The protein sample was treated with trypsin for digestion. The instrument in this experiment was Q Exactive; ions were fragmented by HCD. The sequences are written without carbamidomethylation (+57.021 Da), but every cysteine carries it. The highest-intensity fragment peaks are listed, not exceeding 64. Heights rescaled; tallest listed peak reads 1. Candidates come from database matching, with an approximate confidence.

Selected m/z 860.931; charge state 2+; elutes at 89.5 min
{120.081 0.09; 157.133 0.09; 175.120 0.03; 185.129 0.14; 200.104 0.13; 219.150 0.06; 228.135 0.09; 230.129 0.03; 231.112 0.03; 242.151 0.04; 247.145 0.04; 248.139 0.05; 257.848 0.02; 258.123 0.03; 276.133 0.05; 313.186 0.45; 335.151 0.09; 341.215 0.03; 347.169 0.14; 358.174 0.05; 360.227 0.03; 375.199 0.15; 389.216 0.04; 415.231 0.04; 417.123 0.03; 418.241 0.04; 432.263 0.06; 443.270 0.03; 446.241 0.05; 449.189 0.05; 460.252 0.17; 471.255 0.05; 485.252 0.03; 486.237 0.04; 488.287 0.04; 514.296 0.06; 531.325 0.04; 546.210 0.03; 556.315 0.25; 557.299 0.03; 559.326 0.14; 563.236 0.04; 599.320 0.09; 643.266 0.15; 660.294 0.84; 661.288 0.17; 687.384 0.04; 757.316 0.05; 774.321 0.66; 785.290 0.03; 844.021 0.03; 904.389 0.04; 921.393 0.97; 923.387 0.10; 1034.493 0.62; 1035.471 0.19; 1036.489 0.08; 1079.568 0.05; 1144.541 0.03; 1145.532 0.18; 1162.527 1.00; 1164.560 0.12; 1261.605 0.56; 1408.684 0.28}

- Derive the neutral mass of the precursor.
  1719.847 Da, found by subtracting 1.00728 from the m/z and multiplying the difference by 2.

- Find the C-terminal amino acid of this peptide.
  Arginine [R].

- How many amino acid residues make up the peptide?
  14 residues.

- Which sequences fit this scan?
  LAQFVQLFNPNNCR
Certainty: 0.99

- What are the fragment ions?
  - imm. F, 120.081
- a2, 157.133
- y1, 175.120
- b2, 185.129
- int AQ, 200.104
- int FV-CO, 219.150
- int VQ, 228.135
- int QL, 242.151
- int FV, 247.145
- int QF-CO, 248.139
- int QF, 276.133
- b3, 313.186
- y2, 335.151
- int QLF, 389.216
- a4, 432.263
- int AQFV, 446.241
- y3, 449.189
- b4, 460.252
- int FVQL, 488.287
- y4-NH3, 546.210
- b5, 559.326
- y4, 563.236
- y5-NH3, 643.266
- y5, 660.294
- b6, 687.384
- y6-NH3, 757.316
- y6, 774.321
- y7-NH3, 904.389
- y7, 921.393
- y8, 1034.493
- y9-NH3, 1145.532
- y9, 1162.527
- y10, 1261.605
- y11, 1408.684